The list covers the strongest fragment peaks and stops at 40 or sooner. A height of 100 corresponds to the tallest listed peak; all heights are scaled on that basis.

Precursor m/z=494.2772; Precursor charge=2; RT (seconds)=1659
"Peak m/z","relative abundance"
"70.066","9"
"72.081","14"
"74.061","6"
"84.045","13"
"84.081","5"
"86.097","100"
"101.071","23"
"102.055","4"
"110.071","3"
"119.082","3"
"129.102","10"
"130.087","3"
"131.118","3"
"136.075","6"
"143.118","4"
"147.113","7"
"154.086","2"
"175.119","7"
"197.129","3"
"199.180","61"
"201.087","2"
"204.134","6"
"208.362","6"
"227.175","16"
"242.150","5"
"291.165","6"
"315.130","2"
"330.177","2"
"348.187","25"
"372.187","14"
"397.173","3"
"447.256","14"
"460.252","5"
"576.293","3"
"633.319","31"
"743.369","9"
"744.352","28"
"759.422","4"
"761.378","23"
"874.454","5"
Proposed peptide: LLQGEVGSGK
P(correct): 99%
Elemental formula: C42H74N12O15
Calculated monoisotopic mass: 986.5397 Da
Precursor error: +0.2 ppm
Explained intensity: 87%
Cleavages seen: 9 of 9
Protein: ATP-dependent DNA helicase RecG (RAM_08900, A0A9R0NTF6)
Residues: 289-298
Protein's organism: Amycolatopsis mediterranei
Precursor neutral mass: 986.540 Da
Peak identities:
y1	147.113
y2	204.134
y3	291.165
y4	348.187
y5	447.256
y6	576.293
y7	633.319
y8	761.378
y9	874.454
b2	227.175
y1-H2O	129.102
y1-NH3	130.087
y4-H2O	330.177
y8-H2O	743.369
y8-NH3	744.352
y8-H2O^2	372.187
a2	199.180
int(LQ)	242.150
int(QGE)	315.130
Imm-V	72.081
Imm-E-H2O	84.045
Imm-K-NH3	84.081
Imm-L/I	86.097
Imm-Q	101.071
Imm-E	102.055

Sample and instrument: The sample was prepared from Amycolatopsis mediterranei S699. Sample details: material: cells. Proteins were proteolysed with trypsin. Instrument for these spectra: Q Exactive.